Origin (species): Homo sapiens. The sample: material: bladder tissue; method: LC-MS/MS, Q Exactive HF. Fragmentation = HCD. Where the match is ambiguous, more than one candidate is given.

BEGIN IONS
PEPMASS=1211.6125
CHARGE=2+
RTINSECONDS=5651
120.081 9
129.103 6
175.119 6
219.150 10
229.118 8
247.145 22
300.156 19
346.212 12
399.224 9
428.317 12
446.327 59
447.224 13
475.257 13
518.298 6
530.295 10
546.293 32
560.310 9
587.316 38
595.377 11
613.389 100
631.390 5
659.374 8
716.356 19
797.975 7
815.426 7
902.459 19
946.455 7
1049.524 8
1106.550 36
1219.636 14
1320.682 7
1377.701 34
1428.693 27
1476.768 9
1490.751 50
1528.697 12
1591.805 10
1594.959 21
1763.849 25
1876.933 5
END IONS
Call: FVVEAIGDDVGTLGFSVEGPSQAK (prob. 0.99)
Mods: none
Chemical formula: C108H168N26O37
Error: +1.7 ppm
Bonds covered: 17 of 23
Precursor neutral mass: 2421.210 Da
Assigned peaks: y6 at 587.316, y11 at 1106.550, y14 at 1377.701, b5 at 546.293, y18 at 1763.849, b2 at 247.145, y9 at 902.459, y7 at 716.356, int. VEA at 300.156, y12 at 1219.636, b4 at 475.257, b3 at 346.212, a2 at 219.150, y16 at 1591.805, y5 at 530.295, y15 at 1476.768, imm(F) at 120.081, int. VVEA at 399.224, int. VE at 229.118, b6 at 659.374, y10 at 1049.524, b9 at 946.455, y13 at 1320.682, y8 at 815.426, a5 at 518.298, y1-H2O at 129.103, y19 at 1876.933